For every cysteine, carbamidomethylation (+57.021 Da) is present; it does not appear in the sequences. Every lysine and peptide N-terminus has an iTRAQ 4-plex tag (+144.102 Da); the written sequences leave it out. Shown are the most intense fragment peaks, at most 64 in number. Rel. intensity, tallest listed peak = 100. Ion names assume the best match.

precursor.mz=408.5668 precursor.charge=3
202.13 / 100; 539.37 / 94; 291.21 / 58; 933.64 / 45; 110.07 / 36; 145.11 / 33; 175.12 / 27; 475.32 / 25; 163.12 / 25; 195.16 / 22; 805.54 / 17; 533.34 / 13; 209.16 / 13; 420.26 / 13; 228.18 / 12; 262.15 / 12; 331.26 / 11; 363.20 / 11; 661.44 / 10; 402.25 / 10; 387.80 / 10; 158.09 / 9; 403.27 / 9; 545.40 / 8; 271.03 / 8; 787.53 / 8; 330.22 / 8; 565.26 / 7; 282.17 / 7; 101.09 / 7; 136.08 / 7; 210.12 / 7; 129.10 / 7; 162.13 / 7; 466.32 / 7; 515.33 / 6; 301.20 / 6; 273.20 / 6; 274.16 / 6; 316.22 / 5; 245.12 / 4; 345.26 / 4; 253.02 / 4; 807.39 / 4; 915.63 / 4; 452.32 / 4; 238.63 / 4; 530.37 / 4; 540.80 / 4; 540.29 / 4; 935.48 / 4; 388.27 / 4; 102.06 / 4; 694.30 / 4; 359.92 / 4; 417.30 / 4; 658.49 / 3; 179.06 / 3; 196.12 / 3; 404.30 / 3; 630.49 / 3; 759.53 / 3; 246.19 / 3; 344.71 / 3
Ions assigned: y1 +R at 175.12 | y2 +S at 262.15 | y5 +SSE at 565.26 | y6 +E at 694.30 | y7 +L at 807.39 | b1 +K at 417.30 | b1++ at 209.16 | b3++ +LE at 330.22 | y1-NH3 at 158.09 | y2-NH3 at 245.12 | immonium E at 102.06 | intact tag at 145.11
Sequence: KLESSESR
Match probability: 90%
Modified residues: only the fixed ones
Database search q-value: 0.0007
From protein: Prelamin-A/C (Lmna, P48678)

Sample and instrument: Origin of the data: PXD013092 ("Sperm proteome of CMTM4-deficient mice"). The sample under study is from Mus musculus. Recorded for this sample: material: sperm; itraq mix: Cmtm4 knockout and wild type. The peptides result from digestion with trypsin. The instrument was Q Exactive.